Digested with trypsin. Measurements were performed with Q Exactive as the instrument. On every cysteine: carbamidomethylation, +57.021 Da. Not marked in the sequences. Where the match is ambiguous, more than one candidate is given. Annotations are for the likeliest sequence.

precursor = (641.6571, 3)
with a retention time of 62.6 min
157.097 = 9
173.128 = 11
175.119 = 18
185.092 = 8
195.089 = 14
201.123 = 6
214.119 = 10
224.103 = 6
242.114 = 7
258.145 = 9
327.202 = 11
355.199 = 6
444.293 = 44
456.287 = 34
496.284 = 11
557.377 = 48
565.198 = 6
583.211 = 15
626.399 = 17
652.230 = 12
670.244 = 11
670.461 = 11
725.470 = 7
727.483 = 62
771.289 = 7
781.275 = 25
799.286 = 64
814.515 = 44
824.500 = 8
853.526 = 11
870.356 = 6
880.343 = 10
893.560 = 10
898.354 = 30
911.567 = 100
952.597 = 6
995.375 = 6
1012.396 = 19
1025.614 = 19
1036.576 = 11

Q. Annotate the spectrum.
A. y1 +R (175.12), y4 +GLV (444.29), y5 +L (557.38), y6 +I (670.46), y7 +G (727.48), y8 +S (814.52), y9 +P (911.57), y9²⁺ (456.29), y10 +N (1025.61), b2 +GH (195.09), b6 (583.21), b7 +S (670.24), b8 +E (799.29), b9 +V (898.35), b10 +N (1012.40), y9-H2O (893.56), b6-H2O (565.20), b7-H2O (652.23), b8-H2O (781.28), b9-H2O (880.34), b10-NH3 (995.38), a8 (771.29), a9 (870.36), internal PS-CO (157.10), internal PS (185.09), internal VN (214.12), internal PSG-H2O (224.10), internal PSG (242.11), internal SGI (258.15), internal PSGI (355.20)

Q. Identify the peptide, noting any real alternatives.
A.
  GHGTDDSEVNPSGILGLVR (confidence 0.99)

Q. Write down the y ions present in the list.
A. y1, y4, y5, y6, y7, y8, y9 and y10.

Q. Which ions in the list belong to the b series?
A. b2, b6, b7, b8, b9 and b10.

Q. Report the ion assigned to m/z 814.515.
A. m/z 814.515 represents y8, namely the last 8 residues (SGILGLVR), charge 1+.